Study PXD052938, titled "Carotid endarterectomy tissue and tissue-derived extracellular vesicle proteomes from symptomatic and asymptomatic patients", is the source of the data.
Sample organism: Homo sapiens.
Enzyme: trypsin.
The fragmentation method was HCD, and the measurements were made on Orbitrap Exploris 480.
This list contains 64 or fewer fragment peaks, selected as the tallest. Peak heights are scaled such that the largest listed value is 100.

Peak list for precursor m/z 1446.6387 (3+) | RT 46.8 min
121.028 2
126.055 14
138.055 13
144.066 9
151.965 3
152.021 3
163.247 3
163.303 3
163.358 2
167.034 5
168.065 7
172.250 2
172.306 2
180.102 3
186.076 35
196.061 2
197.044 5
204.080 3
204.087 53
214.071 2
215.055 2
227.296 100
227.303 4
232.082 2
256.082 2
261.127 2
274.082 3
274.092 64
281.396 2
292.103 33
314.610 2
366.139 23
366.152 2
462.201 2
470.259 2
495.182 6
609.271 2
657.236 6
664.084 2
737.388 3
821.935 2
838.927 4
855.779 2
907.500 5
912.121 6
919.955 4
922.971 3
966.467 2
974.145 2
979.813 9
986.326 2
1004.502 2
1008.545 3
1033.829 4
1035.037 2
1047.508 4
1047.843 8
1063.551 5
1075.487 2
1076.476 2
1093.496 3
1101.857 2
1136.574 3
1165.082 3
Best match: no reliable match
Precursor neutral mass: 4336.894 Da